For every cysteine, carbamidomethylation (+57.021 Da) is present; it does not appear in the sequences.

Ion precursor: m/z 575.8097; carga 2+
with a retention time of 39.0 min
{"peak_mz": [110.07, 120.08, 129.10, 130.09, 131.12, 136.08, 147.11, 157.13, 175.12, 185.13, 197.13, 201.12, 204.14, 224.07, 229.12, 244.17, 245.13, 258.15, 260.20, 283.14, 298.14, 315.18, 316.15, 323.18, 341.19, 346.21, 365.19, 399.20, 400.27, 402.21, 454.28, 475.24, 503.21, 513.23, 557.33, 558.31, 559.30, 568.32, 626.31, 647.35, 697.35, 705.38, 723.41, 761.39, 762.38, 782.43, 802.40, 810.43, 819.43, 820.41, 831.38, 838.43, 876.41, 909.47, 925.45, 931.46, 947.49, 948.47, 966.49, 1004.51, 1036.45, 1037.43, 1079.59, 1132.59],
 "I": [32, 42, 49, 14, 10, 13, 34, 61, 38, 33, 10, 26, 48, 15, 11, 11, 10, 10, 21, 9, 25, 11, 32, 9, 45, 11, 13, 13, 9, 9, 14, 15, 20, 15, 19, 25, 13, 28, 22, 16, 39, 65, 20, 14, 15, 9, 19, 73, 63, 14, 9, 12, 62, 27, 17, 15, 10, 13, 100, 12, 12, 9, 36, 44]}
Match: QLADWHRPK
Estimated confidence: strong, 90%
Elemental formula: C52H79N17O13 | Measured neutral mass: 1149.605 Da | Order taken from the database: Q1-L2, W5-H6
Ion assignments: 110.07 = Imm-H | 129.10 = y1-H2O | 130.09 = y1-NH3 | 147.11 = y1 | 244.17 = y2 | 400.27 = y3 | 723.41 = y5 | 838.43 = y6 | 909.47 = y7 | 1004.51 = b8

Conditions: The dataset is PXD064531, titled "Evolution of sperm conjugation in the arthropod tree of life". The sample: organism: Cuerna striata; material: spermatostyles (pooled from several males); extract: SDS-PAGE gel slice, in-gel tryptic digest; fraction: gel slice 4. Cleavage enzyme: trypsin. The instrument in this experiment was Orbitrap Fusion Lumos.